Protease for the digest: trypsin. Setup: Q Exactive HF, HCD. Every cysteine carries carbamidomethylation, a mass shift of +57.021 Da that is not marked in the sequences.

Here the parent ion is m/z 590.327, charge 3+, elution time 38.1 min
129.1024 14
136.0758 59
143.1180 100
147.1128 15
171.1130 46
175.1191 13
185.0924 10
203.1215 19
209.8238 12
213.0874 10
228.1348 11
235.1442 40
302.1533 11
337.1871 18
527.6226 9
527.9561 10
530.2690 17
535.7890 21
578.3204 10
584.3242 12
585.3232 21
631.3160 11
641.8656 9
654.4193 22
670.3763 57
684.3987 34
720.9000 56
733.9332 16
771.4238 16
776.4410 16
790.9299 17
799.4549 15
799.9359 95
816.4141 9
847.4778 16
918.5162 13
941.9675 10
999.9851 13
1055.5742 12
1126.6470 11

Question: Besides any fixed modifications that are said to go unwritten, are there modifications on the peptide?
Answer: Yes, it carries deamidation on N13.

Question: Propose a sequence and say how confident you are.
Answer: GLGTTGLVGVIRN(deam)GNSPR
Confidence: probable, 95%

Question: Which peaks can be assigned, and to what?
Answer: y1 at 175.12 | y5 at 530.27 | y10²⁺ at 535.79 | y11²⁺ at 585.32 | y12²⁺ at 641.87 | y13²⁺ at 670.38 | y14²⁺ at 720.90 | y15²⁺ at 771.42 | y16²⁺ at 799.94 | b2 at 171.11 | b3 at 228.13 | y16-H2O²⁺ at 790.93 | y17-H2O²⁺ at 847.48 | a2 at 143.12 | p-H2O³⁺ at 584.32 | internal SP at 185.09

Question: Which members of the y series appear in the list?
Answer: y1, y5, y10, y11, y12, y13, y14, y15 and y16.

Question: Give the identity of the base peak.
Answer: For m/z 143.1180, the assignment is a2: the first 2 residues (GL), charge 1+, minus CO.